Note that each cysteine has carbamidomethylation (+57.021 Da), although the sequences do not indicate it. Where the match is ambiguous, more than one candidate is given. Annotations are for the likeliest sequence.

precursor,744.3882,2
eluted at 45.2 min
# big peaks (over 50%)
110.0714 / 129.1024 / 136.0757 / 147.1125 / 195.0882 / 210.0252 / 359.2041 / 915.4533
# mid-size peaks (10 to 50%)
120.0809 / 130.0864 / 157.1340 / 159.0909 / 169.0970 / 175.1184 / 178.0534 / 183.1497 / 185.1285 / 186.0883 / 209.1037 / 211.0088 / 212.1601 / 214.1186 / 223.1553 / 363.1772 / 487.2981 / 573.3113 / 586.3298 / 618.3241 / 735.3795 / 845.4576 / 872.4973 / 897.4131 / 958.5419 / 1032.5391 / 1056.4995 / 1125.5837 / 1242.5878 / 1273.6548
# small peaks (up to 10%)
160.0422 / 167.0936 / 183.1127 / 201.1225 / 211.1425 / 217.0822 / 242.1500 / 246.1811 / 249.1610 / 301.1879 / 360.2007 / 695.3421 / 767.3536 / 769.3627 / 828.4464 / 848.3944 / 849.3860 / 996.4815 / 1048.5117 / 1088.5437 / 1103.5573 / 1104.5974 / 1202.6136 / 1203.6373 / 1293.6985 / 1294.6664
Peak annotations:
147.11	y1 +K
246.18	y2 +V
915.45	y8
1125.58	y10 +PI
1293.70	y12 +PA
195.09	b2 +HG
363.18	b4 +PA
573.31	b6 +PI
1056.50	b11
1242.59	b12 +W
129.10	y1-H2O
130.09	y1-NH3
167.09	a2
735.38	precursor-H2O++
110.07	imm H
159.09	imm W
Likeliest peptide: HGPAPIPEEGAWVK, 90%
Formula: C69H102N18O19
Monoisotopic mass: 1486.7569 Da
Explained intensity: 35%
Backbone bonds with an ion: 6 of 13
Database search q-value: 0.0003
Measured neutral mass: 1486.762 Da

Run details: Conditions of this sample: organism: human gut metagenome; material: feces; clinical group: healthy; extract: protein fraction from sequential DNA/RNA/protein extraction, in-gel tryptic digest. Proteolytic enzyme: trypsin. Acquisition instrument: Q Exactive HF.